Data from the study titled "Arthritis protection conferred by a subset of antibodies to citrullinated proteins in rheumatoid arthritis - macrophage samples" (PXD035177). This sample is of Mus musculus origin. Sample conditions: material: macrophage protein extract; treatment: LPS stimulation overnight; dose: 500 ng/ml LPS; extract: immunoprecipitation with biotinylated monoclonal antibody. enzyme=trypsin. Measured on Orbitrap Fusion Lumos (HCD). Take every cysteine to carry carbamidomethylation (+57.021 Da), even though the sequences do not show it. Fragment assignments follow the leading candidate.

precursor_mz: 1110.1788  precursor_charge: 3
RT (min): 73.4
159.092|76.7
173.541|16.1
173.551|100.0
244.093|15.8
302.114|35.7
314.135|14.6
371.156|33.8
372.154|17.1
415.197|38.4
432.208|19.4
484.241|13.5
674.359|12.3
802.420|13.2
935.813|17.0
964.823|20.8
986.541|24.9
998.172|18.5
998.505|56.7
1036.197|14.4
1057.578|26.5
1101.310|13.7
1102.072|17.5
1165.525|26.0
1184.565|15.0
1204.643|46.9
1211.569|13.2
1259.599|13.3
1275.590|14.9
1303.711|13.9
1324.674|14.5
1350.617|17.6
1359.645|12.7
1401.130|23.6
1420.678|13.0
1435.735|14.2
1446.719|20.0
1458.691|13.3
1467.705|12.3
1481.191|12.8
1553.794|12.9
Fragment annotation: y5+ = 674.359, y6+ = 802.420, y8+ = 986.541, y9+ = 1057.578, y10+ = 1204.643, y11+ = 1303.711, y22++ = 1350.617, y23++ = 1401.130, b2+ = 302.114, b3+ = 415.197, immonium W = 159.092
Suggested sequence: WDLLTEEIDCTEEEMMVFAALQYHINK
Reliability: high
Alternative assignments: none found
Mods: only the fixed ones; Monoisotopic mass: 3327.5138 Da; Precursor mass error: +0.2 ppm; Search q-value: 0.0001; Order not shown by the fragments: W1-D2, E6-M16, A20-L21, Y23-K27